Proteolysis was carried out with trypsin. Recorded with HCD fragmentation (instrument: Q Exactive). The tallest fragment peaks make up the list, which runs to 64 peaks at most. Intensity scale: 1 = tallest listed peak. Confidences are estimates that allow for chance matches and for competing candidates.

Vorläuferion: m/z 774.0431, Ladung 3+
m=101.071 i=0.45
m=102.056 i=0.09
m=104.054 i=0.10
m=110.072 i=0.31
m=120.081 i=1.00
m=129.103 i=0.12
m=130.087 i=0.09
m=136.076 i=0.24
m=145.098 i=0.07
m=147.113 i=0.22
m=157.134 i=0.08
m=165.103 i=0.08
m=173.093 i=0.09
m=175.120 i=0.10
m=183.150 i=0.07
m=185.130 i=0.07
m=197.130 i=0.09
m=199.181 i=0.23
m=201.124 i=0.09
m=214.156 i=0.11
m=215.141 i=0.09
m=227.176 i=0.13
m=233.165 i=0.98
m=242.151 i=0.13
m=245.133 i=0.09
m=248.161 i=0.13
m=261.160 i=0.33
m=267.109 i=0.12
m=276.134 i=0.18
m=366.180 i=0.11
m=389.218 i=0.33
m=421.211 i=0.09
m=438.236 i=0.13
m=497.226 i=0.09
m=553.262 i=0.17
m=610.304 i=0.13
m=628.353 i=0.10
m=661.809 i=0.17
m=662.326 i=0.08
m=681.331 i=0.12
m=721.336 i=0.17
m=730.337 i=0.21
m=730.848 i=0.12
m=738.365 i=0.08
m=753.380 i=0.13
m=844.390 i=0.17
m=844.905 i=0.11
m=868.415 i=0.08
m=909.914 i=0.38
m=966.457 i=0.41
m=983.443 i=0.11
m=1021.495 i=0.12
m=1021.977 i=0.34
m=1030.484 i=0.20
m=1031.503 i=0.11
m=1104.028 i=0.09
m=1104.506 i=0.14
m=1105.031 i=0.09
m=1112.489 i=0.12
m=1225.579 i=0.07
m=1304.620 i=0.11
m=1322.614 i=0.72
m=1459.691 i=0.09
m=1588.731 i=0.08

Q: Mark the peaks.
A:
101.071,immonium Q
102.056,immonium E
104.054,immonium M
110.072,immonium H
120.081,immonium F
129.103,y1-H2O
130.087,y1-NH3
147.113,y1
201.124,int TV
214.156,int QL-CO
233.165,a2
242.151,int QL
245.133,int LM
248.161,y2
261.160,b2
267.109,int EH
276.134,int FQ
366.180,int VEH
389.218,b3
421.211,y3-NH3
438.236,y3
553.262,y4
661.809,y11^2
721.336,y12-H2O^2
730.337,y12^2
753.380,y6
844.390,y14^2
868.415,y7
909.914,y15^2
966.457,y16^2
983.443,y8
1021.495,y17-H2O^2
1021.977,y17-NH3^2
1030.484,y17^2
1104.028,y18^2
1112.489,y9
1225.579,y10
1304.620,y11-H2O
1322.614,y11
1459.691,y12
1588.731,y13

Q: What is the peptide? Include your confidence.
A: LFQLMVEHPLEDDTVDW(kyn)TK (prob. 90%)

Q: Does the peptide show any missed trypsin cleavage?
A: Count: 0.